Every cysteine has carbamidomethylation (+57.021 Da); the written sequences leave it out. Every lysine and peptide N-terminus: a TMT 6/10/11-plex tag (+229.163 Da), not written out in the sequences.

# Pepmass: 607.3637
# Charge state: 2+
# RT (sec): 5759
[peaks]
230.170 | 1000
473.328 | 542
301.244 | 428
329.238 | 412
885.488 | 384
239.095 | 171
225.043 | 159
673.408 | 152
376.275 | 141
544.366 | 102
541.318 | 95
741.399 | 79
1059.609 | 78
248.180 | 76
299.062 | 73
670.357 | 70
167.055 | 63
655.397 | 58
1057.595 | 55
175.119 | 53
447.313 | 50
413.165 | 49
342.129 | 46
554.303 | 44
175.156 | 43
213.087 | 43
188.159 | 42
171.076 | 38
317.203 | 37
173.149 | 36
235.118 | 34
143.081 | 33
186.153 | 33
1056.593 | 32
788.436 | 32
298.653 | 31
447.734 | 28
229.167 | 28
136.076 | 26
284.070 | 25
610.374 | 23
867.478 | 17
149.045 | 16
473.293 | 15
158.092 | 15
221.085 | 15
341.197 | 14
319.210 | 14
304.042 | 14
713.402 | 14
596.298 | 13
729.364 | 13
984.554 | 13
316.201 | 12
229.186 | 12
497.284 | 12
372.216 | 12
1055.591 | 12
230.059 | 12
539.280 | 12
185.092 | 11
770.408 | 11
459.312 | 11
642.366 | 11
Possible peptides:
1. VPDEAPK | 99%
Formula: C49[13C]8H94N10[15N]2O16 | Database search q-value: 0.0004 | From protein: Metalloreductase STEAP3 (STEAP3, Q658P3) | Position in protein: 24-30 | Precursor neutral mass: 1212.713 Da | Residues whose order the peaks leave open: none
Marked peaks: [(185.092, "int PD-CO"), (213.087, "int PD"), (230.170, "tag ion"), (301.244, "a1"), (329.238, "b1"), (342.129, "int PDE"), (376.275, "y1"), (413.165, "int PDEA"), (473.328, "y2"), (541.318, "b3"), (544.366, "y3"), (642.366, "a4"), (655.397, "y4-H2O"), (670.357, "b4"), (673.408, "y4"), (713.402, "a5"), (741.399, "b5"), (788.436, "y5"), (867.478, "y6-H2O"), (885.488, "y6")]

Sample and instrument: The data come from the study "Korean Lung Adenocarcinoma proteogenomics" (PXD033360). In terms of species, the sample is from Homo sapiens. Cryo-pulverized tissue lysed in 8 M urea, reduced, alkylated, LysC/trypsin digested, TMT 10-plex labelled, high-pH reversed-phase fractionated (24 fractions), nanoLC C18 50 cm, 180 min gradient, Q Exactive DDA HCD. Experimental condition: material: lung tissue; clinical group: never-smoker lung adenocarcinoma without EGFR or ALK alteration; extract: tryptic peptides, high-pH reversed-phase fraction, global proteome; fraction: 6. Digested with trypsin. The measurements used Q Exactive as the mass spectrometer and HCD for fragmentation.